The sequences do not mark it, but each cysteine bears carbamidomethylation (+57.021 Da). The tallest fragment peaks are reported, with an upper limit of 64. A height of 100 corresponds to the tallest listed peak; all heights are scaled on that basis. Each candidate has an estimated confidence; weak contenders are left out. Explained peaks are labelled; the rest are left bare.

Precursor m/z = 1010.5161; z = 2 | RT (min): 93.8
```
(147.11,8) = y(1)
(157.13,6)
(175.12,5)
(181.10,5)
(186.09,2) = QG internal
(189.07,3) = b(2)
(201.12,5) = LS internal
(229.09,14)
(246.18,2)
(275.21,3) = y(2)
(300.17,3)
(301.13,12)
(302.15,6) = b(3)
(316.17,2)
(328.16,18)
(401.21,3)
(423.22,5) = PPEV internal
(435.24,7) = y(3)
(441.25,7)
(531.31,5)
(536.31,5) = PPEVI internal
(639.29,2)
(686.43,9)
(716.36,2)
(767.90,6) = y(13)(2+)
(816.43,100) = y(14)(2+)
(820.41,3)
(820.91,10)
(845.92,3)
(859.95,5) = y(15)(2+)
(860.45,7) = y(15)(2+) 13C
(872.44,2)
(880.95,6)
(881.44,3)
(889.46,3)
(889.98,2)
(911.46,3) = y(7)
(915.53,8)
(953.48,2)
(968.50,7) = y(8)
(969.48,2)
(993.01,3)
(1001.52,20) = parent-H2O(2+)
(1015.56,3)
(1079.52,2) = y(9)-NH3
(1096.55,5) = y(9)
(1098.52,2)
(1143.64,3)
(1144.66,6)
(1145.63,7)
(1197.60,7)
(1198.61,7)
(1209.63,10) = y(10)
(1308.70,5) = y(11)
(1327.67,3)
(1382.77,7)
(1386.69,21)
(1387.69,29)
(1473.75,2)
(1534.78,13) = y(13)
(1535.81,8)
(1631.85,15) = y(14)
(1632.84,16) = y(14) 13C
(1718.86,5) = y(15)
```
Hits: {"MGLSPPEVIQGYELACKK": "very strong"}
Modifications: only the fixed ones | Monoisotopic mass: 2019.0169 Da | Intensity explained: 52% | Bond coverage: 12 of 17 | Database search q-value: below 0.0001 | Organism: Nematostella vectensis | Observed mass: 2019.018 Da | Order not shown by the fragments: M1-G2, P6-E7, Y12-A15

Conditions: The analysed material came from Nematostella vectensis. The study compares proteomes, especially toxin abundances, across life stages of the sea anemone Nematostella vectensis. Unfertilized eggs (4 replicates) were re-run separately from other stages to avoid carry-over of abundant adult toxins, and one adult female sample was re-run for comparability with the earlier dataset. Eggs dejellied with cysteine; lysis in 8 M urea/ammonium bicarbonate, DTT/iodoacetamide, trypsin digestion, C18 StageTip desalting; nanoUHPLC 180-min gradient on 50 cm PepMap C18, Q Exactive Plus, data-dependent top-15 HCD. Enzyme used for proteolysis: trypsin. Fragmentation method: HCD.